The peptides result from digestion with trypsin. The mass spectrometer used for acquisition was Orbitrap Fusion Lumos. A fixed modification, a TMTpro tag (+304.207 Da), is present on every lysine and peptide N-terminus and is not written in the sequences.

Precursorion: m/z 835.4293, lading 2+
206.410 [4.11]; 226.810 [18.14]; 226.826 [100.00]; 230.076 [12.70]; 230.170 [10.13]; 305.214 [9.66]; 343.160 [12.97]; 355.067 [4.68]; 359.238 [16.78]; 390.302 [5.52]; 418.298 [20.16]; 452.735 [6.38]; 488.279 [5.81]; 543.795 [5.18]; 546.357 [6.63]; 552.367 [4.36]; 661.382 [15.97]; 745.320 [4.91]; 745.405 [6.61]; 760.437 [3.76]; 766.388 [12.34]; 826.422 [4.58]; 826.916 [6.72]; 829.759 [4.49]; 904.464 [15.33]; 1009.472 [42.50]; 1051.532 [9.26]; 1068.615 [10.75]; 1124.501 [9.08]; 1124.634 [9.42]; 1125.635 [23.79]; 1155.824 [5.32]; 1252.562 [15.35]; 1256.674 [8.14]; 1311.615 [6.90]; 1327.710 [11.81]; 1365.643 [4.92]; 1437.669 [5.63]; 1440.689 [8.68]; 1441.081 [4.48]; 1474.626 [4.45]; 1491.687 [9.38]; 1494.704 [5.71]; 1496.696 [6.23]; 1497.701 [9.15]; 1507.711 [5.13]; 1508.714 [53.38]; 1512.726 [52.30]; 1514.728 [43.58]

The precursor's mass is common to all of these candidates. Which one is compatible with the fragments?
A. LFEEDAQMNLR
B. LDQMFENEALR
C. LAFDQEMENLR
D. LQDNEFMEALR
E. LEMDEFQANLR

Choice D, LQDNEFMEALR. Count the b and y ions that match: 2 for A, 7 for B, 2 for C, 12 for D and 2 for E.

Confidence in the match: very high
Peak identities:
mz,ion
305.214,tag ion
359.238,y3
390.302,a1
418.298,b1
488.279,y4
546.357,b2
661.382,b3
766.388,y6
826.422,precursor-H2O++
826.916,precursor-NH3++
904.464,b5
1009.472,y8
1051.532,b6
1124.501,y9
1252.562,y10
1311.615,b8